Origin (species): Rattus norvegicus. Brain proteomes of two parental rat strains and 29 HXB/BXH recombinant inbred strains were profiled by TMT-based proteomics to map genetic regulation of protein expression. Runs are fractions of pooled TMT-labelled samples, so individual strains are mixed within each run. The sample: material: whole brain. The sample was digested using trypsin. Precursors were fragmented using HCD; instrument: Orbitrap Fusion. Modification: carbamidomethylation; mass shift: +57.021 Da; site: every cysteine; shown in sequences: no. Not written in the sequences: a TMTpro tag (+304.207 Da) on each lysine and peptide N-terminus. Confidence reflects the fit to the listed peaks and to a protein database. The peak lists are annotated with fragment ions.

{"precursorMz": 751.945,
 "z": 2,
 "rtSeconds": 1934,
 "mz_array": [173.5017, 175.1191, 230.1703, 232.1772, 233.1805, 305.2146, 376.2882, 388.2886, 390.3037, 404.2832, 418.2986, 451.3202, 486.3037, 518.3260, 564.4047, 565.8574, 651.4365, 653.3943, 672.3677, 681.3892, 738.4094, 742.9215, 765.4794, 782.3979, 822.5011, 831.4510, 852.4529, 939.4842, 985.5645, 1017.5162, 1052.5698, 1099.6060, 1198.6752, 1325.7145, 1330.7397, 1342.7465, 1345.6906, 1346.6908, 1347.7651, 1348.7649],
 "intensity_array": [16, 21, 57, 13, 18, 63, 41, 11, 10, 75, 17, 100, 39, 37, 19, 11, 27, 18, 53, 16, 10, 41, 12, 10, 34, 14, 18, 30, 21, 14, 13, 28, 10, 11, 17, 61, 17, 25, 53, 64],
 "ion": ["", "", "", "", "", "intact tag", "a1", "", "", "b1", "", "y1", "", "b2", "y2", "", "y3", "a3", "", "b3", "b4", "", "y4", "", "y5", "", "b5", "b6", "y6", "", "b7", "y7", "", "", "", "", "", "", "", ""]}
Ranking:
1. VNYGNSIK | confident
Elemental formula: C55[13C]14H113N13[15N]4O19 | Calculated mass: 1501.8750 Da | Intensity explained: 48% | Bond coverage: 7 of 7 | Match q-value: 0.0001 | Protein match: Beta-galactosidase (Glb1, A6I3N5) | Protein positions: 485-492 | Taxon: Rattus norvegicus | Stretches of unproven order: none